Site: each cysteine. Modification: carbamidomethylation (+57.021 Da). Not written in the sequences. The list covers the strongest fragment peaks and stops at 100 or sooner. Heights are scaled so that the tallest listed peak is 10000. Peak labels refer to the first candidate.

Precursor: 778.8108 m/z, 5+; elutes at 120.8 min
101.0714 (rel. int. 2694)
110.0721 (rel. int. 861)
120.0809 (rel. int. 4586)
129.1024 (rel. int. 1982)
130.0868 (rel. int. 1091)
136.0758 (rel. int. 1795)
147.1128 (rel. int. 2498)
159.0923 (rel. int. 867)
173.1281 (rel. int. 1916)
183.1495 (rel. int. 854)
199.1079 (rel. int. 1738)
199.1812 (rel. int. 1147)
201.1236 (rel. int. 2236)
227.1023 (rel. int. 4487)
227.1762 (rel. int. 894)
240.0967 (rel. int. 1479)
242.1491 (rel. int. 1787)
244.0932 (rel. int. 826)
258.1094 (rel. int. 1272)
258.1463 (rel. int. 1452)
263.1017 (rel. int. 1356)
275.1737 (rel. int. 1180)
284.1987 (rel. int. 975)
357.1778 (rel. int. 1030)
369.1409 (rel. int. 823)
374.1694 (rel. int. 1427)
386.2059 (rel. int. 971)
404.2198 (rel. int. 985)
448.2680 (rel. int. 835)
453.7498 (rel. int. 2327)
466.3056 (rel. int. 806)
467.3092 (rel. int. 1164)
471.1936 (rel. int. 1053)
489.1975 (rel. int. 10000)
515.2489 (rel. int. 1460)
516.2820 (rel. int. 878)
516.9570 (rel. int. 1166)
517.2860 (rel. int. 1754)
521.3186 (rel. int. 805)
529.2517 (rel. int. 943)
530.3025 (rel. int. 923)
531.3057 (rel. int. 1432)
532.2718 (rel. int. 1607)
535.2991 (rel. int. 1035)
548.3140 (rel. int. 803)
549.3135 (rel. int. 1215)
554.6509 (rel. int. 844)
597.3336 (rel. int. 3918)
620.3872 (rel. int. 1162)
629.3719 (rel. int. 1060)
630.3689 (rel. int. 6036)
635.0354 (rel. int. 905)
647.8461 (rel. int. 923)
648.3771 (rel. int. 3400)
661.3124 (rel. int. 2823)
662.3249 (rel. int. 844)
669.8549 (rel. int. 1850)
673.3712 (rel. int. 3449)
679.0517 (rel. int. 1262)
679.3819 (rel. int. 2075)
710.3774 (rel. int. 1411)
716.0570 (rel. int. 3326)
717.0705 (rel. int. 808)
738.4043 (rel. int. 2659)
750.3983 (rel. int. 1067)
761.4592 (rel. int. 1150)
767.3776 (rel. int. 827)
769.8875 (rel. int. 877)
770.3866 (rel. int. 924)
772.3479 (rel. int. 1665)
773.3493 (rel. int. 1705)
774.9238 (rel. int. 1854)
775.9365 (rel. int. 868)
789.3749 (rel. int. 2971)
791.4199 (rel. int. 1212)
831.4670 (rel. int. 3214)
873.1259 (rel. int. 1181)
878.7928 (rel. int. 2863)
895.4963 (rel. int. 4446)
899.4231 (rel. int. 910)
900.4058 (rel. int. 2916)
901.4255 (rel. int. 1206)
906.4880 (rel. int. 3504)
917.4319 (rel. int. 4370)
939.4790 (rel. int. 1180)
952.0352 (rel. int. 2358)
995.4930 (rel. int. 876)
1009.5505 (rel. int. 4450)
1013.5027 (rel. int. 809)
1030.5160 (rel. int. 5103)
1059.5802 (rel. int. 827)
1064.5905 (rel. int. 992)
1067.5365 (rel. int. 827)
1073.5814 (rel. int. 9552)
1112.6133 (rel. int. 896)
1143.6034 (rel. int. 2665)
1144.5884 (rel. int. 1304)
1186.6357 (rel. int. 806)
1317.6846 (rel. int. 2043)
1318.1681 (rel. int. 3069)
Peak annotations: 101.0714 (immonium Q), 110.0721 (immonium H), 120.0809 (immonium F), 129.1024 (y1-H2O+), 130.0868 (y1-NH3+), 136.0758 (immonium Y), 147.1128 (y1+), 199.1079 (internal TP), 199.1812 (internal II-CO), 227.1023 (internal PE), 227.1762 (internal II), 240.0967 (internal QE-H2O), 242.1491 (internal IQ), 244.0932 (internal DQ), 258.1094 (internal QE), 258.1463 (y2-NH3+), 263.1017 (internal FD), 275.1737 (y2+), 357.1778 (internal QID), 374.1694 (internal PEF), 386.2059 (y3-H2O+), 404.2198 (y3+), 453.7498 (b8++), 489.1975 (internal PEFD), 515.2489 (y4-NH3+), 516.9570 (b14+++), 532.2718 (y4+), 554.6509 (b15+++), 597.3336 (b16+++), 635.0354 (b17+++), 661.3124 (y5+), 669.8549 (b12++), 673.3712 (b18+++), 716.0570 (b19+++), 738.4043 (b6+), 772.3479 (y6-NH3+), 774.9238 (b14++), 789.3749 (y6+), 791.4199 (b21+++), 831.4670 (b15++), 878.7928 (b23+++), 895.4963 (b16++), 899.4231 (y7-H2O+), 900.4058 (y7-NH3+), 906.4880 (b8+), 917.4319 (y7+), 952.0352 (b17++), 1009.5505 (b18++), 1013.5027 (y8-NH3+), 1030.5160 (y8+), 1064.5905 (b19-H2O++), 1073.5814 (b19++), 1143.6034 (y9+), 1186.6357 (b21++), 1317.6846 (b23++), 1318.1681 (y22-H2O++)
Assignment: AYLRPHPAPPHTPIIQIDQPEFDILLQQEQEQK
Est. probability: 99%
Close rivals: none
Modifications: none
Molecular formula: C177H273N47O52
Calculated mass: 3889.0163 Da
Precursor mass error: +0.3 ppm
Intensity explained: 71%
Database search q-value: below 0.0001
Protein: Kell blood group glycoprotein homolog (Kel, Q9EQF2)
Location: 190-222
Precursor neutral mass: 3889.018 Da
Order not shown by the fragments: A1-H6, P7-A8, P9-T12, P13-I14, P20-E21, F22-D23

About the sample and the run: Derived from Mus musculus. The sample: genotype: wild type; material: spleen; extract: integral membrane fraction (carbonate-extracted); time: adult. Protease: trypsin.